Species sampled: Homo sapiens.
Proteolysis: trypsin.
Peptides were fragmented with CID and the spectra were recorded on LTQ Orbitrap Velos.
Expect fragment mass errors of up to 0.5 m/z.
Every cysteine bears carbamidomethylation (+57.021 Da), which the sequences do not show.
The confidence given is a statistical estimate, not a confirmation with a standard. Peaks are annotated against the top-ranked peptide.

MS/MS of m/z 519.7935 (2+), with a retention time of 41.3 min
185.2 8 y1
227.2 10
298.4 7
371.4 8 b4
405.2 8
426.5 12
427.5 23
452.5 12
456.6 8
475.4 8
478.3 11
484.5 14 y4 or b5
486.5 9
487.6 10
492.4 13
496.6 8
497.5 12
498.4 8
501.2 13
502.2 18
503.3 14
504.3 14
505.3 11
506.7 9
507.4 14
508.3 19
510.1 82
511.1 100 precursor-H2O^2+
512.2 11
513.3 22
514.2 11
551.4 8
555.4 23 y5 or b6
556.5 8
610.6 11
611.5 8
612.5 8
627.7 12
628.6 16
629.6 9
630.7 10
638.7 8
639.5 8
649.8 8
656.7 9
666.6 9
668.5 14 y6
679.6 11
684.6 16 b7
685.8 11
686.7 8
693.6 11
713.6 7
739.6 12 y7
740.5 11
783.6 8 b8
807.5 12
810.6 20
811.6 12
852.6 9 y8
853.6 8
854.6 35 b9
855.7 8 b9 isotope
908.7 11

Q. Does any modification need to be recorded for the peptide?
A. Yes, the peptide is modified: a heavy SILAC label on R10.

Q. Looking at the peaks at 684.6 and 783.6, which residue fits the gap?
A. The spacing of 99.0 matches valine (V), whose residue mass is 99.1.

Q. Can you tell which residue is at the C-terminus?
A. Arginine (R)

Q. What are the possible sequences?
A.
- GELALAEVAR(+10) [99%]

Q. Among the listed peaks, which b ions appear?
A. b4, b7, b8 and b9.